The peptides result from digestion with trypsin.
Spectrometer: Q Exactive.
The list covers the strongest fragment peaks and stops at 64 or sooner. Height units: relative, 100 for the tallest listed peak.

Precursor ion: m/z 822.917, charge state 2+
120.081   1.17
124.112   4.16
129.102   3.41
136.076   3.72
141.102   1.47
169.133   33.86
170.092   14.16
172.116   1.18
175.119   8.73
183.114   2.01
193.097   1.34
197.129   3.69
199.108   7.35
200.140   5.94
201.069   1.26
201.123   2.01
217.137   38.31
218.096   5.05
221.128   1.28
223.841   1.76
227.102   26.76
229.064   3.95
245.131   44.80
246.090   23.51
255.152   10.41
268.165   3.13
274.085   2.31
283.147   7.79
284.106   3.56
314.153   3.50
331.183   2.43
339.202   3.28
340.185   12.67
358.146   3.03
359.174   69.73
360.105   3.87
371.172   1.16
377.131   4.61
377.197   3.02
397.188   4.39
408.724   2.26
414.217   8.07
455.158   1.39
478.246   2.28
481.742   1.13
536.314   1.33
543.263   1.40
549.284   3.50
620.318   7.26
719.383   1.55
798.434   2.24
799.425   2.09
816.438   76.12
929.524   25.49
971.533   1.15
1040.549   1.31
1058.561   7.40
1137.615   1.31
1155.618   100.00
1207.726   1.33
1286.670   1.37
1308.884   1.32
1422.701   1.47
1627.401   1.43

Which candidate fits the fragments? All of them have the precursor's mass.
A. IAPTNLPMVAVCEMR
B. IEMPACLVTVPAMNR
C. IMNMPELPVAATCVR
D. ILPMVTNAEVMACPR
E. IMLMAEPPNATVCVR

IMNMPELPVAATCVR, option C. Matched b and y ions by option: 1 for A, 1 for B, 14 for C, 1 for D and 3 for E.

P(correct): 99%
Peak identities:
mz,ion
175.12,y1+
377.20,y3+
478.25,y4+
549.28,y5+
620.32,y6+
719.38,y7+
816.44,y8+
408.72,y8++
929.52,y9+
1058.56,y10+
1155.62,y11+
1286.67,y12+
245.13,b2+
359.17,b3+
798.43,y8-H2O+
1040.55,y10-H2O+
1137.62,y11-H2O+
217.14,a2+
331.18,a3+
169.13,internal PV-CO
197.13,internal PV
199.11,internal PE-CO
218.10,internal MN-CO
227.10,internal PE
246.09,internal MN
268.17,internal PVA
339.20,internal PVAA
340.19,internal PEL
358.15,internal MPE
377.13,internal MNM
543.26,internal PVAATC